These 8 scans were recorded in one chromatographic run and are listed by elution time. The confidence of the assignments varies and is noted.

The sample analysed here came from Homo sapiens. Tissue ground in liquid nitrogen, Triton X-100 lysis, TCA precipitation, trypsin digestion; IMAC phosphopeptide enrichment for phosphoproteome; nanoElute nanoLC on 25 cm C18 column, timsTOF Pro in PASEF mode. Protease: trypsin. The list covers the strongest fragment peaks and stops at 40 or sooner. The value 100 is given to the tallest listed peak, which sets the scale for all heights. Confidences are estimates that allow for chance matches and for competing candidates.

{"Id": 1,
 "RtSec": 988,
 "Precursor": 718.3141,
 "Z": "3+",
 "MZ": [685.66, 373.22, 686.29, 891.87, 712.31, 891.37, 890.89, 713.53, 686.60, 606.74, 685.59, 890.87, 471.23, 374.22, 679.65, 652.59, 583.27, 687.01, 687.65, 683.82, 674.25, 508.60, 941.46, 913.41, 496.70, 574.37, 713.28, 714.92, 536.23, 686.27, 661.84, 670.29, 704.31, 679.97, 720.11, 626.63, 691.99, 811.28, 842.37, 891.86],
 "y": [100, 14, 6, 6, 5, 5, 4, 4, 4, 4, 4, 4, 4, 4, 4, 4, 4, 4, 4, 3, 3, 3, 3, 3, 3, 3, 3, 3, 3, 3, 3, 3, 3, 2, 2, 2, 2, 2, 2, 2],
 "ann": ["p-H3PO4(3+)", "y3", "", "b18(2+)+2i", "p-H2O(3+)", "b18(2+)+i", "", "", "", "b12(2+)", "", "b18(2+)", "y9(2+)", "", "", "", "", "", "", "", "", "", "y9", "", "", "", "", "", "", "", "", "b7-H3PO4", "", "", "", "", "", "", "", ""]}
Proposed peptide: S(+79.97)GQGSDRGSGSRPGIEGDTPR (confidence 25%); SGQGS(+79.97)DRGSGSRPGIEGDTPR (confidence 20%); SGQGSDRGS(+79.97)GSRPGIEGDTPR (confidence 5%); SGQGSDRGSGS(+79.97)RPGIEGDTPR (confidence 5%); other (confidence 45%)
The fragments leave the site open.
Measured neutral mass: 2151.920 Da

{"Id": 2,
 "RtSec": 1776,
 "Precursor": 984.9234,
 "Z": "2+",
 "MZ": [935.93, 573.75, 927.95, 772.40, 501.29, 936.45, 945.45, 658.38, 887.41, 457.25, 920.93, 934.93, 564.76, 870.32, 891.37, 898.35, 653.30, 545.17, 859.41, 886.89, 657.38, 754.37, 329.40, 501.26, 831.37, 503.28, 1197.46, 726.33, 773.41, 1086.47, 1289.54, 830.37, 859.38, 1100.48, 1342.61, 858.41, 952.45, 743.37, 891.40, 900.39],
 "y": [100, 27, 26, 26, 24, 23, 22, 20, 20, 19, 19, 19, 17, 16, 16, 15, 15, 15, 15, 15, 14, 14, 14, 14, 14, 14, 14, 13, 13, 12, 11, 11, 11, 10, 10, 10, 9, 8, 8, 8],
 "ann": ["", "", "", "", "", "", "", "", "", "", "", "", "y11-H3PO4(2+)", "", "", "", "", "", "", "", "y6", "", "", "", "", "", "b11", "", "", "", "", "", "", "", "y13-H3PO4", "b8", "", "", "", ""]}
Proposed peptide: VLQGMVDDGS(+79.97)DDRPAGTR (confidence 90%)
Modifications: phosphorylation on S10; Taxon: Homo sapiens; Measured neutral mass: 1967.832 Da

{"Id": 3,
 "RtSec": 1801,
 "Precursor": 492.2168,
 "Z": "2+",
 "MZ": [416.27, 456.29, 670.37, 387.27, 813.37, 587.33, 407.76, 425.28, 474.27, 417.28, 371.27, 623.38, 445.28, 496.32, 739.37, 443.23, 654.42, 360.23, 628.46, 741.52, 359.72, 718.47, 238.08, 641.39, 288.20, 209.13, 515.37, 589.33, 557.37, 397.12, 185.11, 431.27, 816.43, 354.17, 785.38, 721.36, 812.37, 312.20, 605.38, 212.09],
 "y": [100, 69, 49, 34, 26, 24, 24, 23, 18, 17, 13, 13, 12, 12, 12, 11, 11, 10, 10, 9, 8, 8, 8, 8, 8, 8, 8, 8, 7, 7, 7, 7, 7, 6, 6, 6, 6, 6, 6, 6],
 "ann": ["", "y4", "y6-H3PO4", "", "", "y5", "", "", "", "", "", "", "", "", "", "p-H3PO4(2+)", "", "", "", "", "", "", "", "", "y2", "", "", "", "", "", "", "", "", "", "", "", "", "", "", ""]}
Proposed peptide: SQT(+79.97)MPALR (confidence 55%); S(+79.97)QTMPALR (confidence 40%)
The fragments leave the site open.
Taxon: Homo sapiens; Measured neutral mass: 982.419 Da

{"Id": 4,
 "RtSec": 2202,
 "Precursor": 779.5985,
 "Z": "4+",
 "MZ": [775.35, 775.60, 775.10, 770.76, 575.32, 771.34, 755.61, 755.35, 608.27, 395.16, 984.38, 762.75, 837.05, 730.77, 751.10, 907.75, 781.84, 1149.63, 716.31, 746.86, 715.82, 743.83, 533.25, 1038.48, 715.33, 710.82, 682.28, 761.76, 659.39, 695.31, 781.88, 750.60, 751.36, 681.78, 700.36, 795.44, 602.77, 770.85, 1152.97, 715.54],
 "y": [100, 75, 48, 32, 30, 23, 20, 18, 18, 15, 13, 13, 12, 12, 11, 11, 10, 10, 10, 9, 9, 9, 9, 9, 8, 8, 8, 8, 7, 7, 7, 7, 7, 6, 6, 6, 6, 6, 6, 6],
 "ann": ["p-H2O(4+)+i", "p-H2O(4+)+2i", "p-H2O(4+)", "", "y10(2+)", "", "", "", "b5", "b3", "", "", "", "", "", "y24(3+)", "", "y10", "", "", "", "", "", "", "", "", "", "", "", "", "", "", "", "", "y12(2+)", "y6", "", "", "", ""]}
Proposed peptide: EQHNVS(+79.97)PRDSAEGNDSYPSGIHLELQR (confidence 40%); EQHNVSPRDS(+79.97)AEGNDSYPSGIHLELQR (confidence 10%); other (confidence 50%)
The fragments leave the site open.
Measured neutral mass: 3114.365 Da

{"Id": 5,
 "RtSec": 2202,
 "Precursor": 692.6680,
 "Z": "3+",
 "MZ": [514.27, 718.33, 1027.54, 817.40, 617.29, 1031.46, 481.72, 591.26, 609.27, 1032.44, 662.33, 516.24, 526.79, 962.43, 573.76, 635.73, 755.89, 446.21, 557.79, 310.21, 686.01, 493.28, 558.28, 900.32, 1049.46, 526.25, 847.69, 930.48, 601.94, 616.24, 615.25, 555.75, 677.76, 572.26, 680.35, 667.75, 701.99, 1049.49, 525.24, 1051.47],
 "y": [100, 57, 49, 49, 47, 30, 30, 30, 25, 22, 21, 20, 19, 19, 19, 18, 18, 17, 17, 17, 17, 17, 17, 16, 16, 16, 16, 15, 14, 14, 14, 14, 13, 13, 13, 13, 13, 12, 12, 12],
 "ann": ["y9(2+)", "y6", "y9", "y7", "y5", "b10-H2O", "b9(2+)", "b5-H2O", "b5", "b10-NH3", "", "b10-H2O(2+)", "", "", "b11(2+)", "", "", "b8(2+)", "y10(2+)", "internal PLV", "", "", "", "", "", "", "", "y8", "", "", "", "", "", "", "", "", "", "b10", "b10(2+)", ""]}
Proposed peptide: RVSVS(+79.97)PGQASPLVTPEESR (confidence 50%); RVS(+79.97)VSPGQASPLVTPEESR (confidence 40%)
The fragments leave the site open.
Taxon: Homo sapiens; Measured neutral mass: 2074.982 Da

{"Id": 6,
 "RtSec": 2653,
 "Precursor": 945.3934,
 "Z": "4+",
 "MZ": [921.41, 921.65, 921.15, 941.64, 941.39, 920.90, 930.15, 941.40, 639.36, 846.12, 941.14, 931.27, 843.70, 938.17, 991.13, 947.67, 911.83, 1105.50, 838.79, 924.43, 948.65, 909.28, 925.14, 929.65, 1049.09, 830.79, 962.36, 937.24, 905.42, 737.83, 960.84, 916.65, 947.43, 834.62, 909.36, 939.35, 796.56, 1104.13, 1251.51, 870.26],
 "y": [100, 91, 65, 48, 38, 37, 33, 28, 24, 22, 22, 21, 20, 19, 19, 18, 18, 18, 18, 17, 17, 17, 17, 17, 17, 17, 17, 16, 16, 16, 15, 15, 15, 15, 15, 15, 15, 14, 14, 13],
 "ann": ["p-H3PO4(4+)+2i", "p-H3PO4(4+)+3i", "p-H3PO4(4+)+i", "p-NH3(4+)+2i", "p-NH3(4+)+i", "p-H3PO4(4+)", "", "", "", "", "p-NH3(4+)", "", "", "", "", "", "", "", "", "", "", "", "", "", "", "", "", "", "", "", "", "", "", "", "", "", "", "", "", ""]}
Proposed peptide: WDSYDNFSGHRDDGM(+15.99)EEVVGHTQGPLDGS(+79.97)LYAK (confidence 30%); WDSYDNFSGHRDDGM(+15.99)EEVVGHTQGPLDGSLY(+79.97)AK (confidence 5%); WDSY(+79.97)DNFSGHRDDGM(+15.99)EEVVGHTQGPLDGSLYAK (confidence 5%); other (confidence 60%)
The fragments leave the site open.
Measured neutral mass: 3777.544 Da

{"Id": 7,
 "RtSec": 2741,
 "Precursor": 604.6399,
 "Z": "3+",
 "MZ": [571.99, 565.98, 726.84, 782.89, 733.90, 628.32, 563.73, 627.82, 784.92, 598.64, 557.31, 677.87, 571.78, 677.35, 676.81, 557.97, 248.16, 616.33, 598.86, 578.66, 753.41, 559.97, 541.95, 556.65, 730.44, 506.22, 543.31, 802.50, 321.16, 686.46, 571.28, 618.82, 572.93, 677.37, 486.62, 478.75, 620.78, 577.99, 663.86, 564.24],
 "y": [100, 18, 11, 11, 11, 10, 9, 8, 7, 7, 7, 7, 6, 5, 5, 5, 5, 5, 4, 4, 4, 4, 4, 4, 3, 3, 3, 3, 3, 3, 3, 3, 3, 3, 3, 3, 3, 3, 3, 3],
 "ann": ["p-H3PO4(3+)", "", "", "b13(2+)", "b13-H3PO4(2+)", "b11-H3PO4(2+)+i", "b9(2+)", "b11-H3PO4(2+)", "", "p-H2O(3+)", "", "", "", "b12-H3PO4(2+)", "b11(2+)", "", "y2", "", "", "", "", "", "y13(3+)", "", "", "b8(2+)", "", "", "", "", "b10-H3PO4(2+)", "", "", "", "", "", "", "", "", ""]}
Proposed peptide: STS(+79.97)RDRLDDIIVLTK (confidence 40%); S(+79.97)TSRDRLDDIIVLTK (confidence 35%); ST(+79.97)SRDRLDDIIVLTK (confidence 15%)
The fragments leave the site open.
Taxon: Homo sapiens; Measured neutral mass: 1810.898 Da

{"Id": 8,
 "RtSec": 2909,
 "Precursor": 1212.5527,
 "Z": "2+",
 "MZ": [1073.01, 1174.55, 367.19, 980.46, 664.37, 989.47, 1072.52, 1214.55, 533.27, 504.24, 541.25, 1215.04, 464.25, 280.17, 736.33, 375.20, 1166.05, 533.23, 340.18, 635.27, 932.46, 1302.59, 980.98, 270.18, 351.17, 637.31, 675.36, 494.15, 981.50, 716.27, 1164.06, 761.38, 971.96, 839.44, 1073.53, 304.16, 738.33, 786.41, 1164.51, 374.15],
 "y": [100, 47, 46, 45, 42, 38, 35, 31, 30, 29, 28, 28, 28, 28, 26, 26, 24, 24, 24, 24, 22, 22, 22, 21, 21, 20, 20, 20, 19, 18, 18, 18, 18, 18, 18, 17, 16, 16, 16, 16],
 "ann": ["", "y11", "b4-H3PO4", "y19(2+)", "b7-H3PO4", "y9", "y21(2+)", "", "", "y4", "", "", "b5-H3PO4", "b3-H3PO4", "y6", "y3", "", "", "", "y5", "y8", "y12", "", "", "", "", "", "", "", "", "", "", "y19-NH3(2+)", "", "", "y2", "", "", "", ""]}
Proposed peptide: S(+79.97)LPSPSLSSSVQGQGPVTMEAER (confidence 75%); SLPS(+79.97)PSLSSSVQGQGPVTMEAER (confidence 15%)
The fragments leave the site open.
Taxon: Homo sapiens; Measured neutral mass: 2423.091 Da